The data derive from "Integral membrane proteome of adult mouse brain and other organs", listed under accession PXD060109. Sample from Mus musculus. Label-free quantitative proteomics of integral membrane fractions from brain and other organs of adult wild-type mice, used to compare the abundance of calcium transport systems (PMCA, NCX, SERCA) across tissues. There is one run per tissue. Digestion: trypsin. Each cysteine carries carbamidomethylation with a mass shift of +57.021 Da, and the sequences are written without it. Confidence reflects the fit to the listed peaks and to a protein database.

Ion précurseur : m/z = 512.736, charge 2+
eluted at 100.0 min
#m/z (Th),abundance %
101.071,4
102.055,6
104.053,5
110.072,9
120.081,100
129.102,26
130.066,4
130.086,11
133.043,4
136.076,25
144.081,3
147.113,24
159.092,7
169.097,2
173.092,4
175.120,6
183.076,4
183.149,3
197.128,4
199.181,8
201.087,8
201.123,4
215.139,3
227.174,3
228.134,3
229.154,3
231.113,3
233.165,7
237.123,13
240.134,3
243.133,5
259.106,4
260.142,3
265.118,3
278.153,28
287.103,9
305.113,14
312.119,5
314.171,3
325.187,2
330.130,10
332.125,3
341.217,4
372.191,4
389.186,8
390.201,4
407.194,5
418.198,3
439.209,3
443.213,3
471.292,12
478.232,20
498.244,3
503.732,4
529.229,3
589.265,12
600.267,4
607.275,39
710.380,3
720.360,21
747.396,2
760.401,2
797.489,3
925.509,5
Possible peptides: {"[Formyl]-EFIEAEMK": "80%"}
Measured neutral mass: 1023.457 Da
Annotation:
  120.081 imm. F
  607.275 y5
  278.153 y2
  129.102 y1-H2O
  147.113 y1
  720.360 y6
  478.232 y4
  305.113 b2
  589.265 y5-H2O
  130.086 y1-NH3
  330.130 int. EAE
  287.103 b2-H2O
  201.087 int. EA
  389.186 y3-H2O
  102.055 imm. E
  104.053 imm. M
  243.133 int. IE
  312.119 int. EAE-H2O
  407.194 y3
  173.092 int. EA-CO
  600.267 b5-H2O
  503.732 precursor-H2O++
  390.201 a3
  183.076 int. EA-H2O
  529.229 b4-H2O
  332.125 int. AEM
  314.171 int. IEA
  215.139 int. IE-CO
  418.198 b3
  260.142 y2-H2O
  443.213 int. IEAE